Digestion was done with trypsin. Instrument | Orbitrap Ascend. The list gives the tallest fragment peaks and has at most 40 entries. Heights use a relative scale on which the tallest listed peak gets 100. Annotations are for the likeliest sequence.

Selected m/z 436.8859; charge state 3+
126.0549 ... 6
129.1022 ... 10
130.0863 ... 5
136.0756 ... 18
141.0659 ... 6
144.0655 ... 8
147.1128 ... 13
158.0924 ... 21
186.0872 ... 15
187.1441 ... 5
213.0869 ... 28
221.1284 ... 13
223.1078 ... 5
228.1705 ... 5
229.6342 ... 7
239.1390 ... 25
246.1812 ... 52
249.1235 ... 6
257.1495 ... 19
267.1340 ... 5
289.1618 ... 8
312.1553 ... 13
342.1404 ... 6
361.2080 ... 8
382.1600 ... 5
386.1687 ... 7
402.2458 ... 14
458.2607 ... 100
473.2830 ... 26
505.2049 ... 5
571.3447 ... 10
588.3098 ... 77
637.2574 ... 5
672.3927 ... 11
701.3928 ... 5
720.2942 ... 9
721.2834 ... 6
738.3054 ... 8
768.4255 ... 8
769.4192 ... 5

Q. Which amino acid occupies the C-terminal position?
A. Lysine, written K.

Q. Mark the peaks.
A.
458.2607 y4
246.1812 y2
213.0869 internal PD
158.0924 a2
136.0756 imm(Y)
186.0872 b2
312.1553 internal PDV
147.1128 y1
672.3927 y6
129.1022 y1-H2O
571.3447 y5
720.2942 b7-H2O
738.3054 b7
768.4255 y7-H2O
361.2080 y3
229.6342 y4 2+
342.1404 b4-H2O
721.2834 b7-NH3
505.2049 b5-H2O
637.2574 b6
130.0863 y1-NH3
228.1705 y2-H2O

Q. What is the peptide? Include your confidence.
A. NASSYNTLPDVK
ID confidence: confident

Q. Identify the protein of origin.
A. Mitotic chromosome and X-chromosome-associated protein mix-1 (mix-1, Q09591), residues 591 to 602.